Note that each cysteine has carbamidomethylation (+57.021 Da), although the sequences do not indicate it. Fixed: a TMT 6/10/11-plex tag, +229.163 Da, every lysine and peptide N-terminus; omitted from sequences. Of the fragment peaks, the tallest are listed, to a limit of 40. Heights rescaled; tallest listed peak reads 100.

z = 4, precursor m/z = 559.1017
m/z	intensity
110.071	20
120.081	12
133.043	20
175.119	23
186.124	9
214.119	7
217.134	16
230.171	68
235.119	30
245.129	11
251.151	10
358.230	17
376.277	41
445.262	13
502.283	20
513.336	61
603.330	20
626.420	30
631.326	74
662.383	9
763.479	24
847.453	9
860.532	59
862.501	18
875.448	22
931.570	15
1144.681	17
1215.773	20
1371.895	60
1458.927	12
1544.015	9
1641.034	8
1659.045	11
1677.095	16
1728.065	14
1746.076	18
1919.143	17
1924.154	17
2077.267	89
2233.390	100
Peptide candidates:
#1 IKQKADSLSSLVTR (90%)
PTMs: only the fixed ones
Formula: C90[13C]12H180N23[15N]3O28
Error: +0.1 ppm
Matched intensity: 32%
Species: Homo sapiens
Residues the ladder does not order: I1-D6, L11-T13
Fragment assignments:
  175.119 y1
  230.171 intact tag
  662.383 y6
  862.501 y8
  1371.895 b6
  1458.927 b7
  1641.034 b9-H2O
  1659.045 b9
  1728.065 b10-H2O
  1746.076 b10
  2233.390 parent

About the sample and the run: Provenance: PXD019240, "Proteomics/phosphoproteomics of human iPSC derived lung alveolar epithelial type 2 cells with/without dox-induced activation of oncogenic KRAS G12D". The material is from Homo sapiens. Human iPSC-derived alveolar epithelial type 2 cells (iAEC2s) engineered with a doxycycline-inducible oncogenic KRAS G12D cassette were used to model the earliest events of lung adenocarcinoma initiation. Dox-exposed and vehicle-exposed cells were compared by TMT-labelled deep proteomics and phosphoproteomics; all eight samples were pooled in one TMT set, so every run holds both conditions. Recorded for this sample: strain: iPSC line with NKX2-1 GFP and SFTPC tdTomato reporters; material: iPSC-derived alveolar epithelial type 2 cells; genotype: doxycycline-inducible KRAS G12D in AAVS1; extract: whole proteome; tmt mix: doxycycline vs vehicle. Digestion protease: trypsin. The instrument was Q Exactive HF-X. Processing: isotope clusters collapsed and converted to charge 1; other peaks left as measured.